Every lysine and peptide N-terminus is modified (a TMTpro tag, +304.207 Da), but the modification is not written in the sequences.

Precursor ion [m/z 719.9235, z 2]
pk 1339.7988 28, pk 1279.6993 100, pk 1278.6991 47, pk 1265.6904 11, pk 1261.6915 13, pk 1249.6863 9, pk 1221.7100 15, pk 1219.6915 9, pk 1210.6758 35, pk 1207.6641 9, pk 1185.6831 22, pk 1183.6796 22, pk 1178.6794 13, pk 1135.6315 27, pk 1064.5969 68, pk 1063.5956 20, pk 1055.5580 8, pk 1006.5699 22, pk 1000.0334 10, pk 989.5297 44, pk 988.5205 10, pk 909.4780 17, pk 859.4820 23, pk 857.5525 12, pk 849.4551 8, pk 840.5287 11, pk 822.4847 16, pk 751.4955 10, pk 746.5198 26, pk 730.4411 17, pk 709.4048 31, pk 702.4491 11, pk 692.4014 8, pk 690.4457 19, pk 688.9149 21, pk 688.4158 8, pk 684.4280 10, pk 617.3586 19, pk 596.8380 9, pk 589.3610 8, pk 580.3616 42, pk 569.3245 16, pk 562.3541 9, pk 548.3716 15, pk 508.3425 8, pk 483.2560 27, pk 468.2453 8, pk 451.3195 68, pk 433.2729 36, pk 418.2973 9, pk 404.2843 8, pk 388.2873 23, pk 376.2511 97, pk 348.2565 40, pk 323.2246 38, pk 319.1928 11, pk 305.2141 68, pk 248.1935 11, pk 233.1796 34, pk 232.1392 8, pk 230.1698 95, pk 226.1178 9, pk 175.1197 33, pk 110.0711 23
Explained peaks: 305.2141 -> intact tag, 348.2565 -> a1, 376.2511 -> b1, 433.2729 -> b2, 451.3195 -> y1, 562.3541 -> y2-H2O, 580.3616 -> y2, 589.3610 -> a4, 617.3586 -> b4, 702.4491 -> a5, 709.4048 -> y3, 730.4411 -> b5, 822.4847 -> y4, 859.4820 -> b6, 988.5205 -> b7, 1006.5699 -> y6, 1063.5956 -> y7
Peptide call: AGPSLEEK, 99%
Modifications: only the fixed ones
Chemical formula: C51[13C]14H109N11[15N]4O20
Precursor mass error: +0.0 ppm
Share of listed intensity explained: 34%
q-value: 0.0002
From protein: Synergin, gamma (Synrg, V9GX40)

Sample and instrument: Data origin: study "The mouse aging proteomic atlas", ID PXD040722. Species: Mus musculus. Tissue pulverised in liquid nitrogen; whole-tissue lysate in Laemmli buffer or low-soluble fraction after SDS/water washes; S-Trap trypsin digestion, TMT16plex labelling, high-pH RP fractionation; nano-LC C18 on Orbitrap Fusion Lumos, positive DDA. Cleaved with trypsin. Instrument = Orbitrap Fusion Lumos.